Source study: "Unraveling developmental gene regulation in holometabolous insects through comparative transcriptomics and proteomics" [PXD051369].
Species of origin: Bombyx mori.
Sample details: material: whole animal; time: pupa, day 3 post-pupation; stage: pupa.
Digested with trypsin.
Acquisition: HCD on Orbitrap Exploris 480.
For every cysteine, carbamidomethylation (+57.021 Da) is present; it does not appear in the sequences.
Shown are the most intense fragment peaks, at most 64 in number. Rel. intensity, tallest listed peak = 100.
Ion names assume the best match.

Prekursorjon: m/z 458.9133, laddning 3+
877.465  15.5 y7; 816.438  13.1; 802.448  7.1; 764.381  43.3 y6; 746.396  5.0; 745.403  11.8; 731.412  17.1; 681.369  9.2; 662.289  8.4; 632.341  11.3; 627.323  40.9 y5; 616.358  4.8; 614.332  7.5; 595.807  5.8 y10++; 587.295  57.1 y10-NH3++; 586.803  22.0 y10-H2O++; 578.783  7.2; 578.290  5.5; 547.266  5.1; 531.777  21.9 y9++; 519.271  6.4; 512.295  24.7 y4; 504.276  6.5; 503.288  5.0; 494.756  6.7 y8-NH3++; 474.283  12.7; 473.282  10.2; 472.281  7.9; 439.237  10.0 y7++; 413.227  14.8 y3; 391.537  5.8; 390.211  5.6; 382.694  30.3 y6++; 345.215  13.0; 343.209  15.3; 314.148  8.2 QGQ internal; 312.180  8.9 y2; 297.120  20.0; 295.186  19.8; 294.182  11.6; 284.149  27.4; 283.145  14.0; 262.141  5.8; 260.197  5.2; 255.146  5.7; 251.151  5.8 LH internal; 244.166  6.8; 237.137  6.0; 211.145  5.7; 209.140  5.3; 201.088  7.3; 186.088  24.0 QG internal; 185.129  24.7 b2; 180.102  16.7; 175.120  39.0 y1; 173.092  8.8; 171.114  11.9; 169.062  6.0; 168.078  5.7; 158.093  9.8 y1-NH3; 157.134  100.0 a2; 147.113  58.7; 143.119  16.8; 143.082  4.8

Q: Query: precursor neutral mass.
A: The neutral mass is 1373.718 Da, from (m/z − 1.00728) × 3.

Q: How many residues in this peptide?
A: It has 12 residues.

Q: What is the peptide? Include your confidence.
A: ALQGQLHDVTHR
Est. probability: 0.99
Could also be: none close